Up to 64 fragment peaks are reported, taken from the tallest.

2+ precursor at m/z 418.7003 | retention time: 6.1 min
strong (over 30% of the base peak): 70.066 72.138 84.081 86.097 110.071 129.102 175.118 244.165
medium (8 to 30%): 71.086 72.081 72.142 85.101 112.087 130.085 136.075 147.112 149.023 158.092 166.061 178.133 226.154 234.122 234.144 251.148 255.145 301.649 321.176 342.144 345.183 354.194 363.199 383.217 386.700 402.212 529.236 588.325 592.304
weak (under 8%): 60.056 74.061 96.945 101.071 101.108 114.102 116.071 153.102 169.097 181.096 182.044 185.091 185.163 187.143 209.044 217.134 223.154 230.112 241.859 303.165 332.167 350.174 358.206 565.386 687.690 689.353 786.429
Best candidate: M(+15.99)PAYNPK 98%
PTMs: oxidation on M1
Formula: C37H57N9O11S
Intensity explained: 39%
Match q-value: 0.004
Taxon: Nitrospira moscoviensis
Residues the ladder does not order: A3-Y4
Marked peaks: 147.112 -> y1, 244.165 -> y2, 358.206 -> y3, 592.304 -> y5, 689.353 -> y6, 345.183 -> y6²⁺, 129.102 -> y1-H2O, 130.085 -> y1-NH3, 226.154 -> y2-H2O, 181.096 -> b2-CH4SO, 529.236 -> b5-CH4SO, 386.700 -> p-CH4SO²⁺, 70.066 -> imm. P, 84.081 -> imm. K-NH3, 101.108 -> imm. K, 136.075 -> imm. Y

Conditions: The sample was prepared from Nitrospira moscoviensis. Experimental condition: run type: fraction series; strain: M-1; genome: NZ_CP011801.1; material: cells; medium: NOB mineral salts medium with nitrite; setting: membrane bioreactor, steady state; extract: soluble protein fraction, high pH reversed-phase fractionated; fraction: high pH fraction 3. The protease here was trypsin. Which instrument? Q Exactive.